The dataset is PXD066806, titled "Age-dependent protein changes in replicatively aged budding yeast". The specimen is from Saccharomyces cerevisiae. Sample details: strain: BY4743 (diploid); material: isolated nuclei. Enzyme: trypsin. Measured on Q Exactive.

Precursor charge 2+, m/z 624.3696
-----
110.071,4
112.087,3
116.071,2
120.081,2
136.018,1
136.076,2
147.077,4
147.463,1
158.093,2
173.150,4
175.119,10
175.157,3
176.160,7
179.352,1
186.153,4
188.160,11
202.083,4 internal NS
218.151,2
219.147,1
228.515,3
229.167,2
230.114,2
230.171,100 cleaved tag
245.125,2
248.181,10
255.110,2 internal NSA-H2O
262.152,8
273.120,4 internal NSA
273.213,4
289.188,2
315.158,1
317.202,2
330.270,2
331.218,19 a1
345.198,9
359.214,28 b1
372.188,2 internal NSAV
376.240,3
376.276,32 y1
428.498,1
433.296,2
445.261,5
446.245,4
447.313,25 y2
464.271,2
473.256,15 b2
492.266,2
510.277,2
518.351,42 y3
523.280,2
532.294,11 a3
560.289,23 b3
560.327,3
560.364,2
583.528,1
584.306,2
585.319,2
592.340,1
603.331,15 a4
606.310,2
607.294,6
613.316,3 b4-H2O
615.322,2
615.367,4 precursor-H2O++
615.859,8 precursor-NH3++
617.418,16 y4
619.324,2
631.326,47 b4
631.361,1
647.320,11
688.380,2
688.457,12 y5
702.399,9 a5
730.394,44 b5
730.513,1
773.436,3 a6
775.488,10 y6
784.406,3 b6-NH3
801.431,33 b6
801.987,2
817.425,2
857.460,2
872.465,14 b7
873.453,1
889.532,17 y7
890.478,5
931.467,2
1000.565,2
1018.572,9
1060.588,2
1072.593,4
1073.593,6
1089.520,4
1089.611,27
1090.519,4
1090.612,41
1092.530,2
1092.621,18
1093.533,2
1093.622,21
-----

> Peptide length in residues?
It contains 8 residues.

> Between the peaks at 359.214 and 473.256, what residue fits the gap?
The spacing of 114.042 matches asparagine (N), whose residue mass is 114.043.

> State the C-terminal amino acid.
It is lysine (K).

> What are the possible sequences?
1) (tmt)-ENSAVAAK(tmt), 99%

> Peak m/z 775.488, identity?
The peak at m/z 775.488 is the ion y6, which here means the last 6 residues (SAVAAK), charge 1+.

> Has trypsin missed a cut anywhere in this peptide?
No missed sites.